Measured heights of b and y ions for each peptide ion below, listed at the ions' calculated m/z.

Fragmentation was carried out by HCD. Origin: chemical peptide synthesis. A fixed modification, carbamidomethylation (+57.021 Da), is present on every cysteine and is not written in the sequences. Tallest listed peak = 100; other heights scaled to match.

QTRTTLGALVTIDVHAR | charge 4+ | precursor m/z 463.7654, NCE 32
175.119 = 17 (y1)
192.111 = 12 (y3^2+)
241.645 = 12 (y4^2+)
246.156 = 13 (y2)
294.659 = 2 (b5^2+)
299.159 = 8 (y5^2+)
351.201 = 2 (b6^2+)
355.701 = 19 (y6^2+)
379.711 = 4 (b7^2+)
383.215 = 25 (y3)
386.215 = 2 (b3)
406.225 = 45 (y7^2+)
415.230 = 5 (b8^2+)
455.759 = 17 (y8^2+)
471.772 = 2 (b9^2+)
482.283 = 38 (y4)
512.301 = 11 (y9^2+)
576.330 = 1 (y11^2+)
588.310 = 28 (b5)
597.310 = 100 (y5)
701.394 = 14 (b6)
710.394 = 44 (y6)
758.416 = 16 (b7)
811.442 = 82 (y7)
829.453 = 31 (b8)
910.510 = 16 (y8)
942.537 = 11 (b9)
1023.595 = 2 (y9)
1041.605 = 1 (b10)

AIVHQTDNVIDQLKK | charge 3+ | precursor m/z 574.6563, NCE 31
147.113 = 16 (y1)
185.128 = 25 (b2)
275.208 = 19 (y2)
284.197 = 3 (b3)
372.734 = 18 (y6^2+)
383.198 = 5 (b7^2+)
388.292 = 5 (y3)
421.256 = 5 (b4)
422.269 = 9 (y7^2+)
440.220 = 20 (b8^2+)
479.290 = 3 (y8^2+)
489.754 = 4 (b9^2+)
516.350 = 19 (y4)
549.314 = 13 (b5)
631.377 = 70 (y5)
650.362 = 4 (b6)
651.357 = 4 (y11^2+)
719.886 = 17 (y12^2+)
744.461 = 100 (y6)
765.389 = 23 (b7)
769.420 = 14 (y13^2+)
843.530 = 8 (y7)
879.432 = 82 (b8)
957.573 = 4 (y8)
978.500 = 28 (b9)
1173.647 = 3 (y10)

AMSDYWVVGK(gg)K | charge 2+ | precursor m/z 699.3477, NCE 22
147.113 = 43 (y1)
203.085 = 24 (b2)
446.272 = 65 (y3)
545.341 = 52 (y4)
568.207 = 23 (b5)
598.309 = 100 (y9^2+)
644.409 = 64 (y5)
754.286 = 28 (b6)
830.488 = 92 (y6)
853.355 = 32 (b7)
952.423 = 35 (b8)
993.552 = 30 (y7)
1108.579 = 41 (y8)
1195.611 = 97 (y9)
1251.583 = 27 (b10)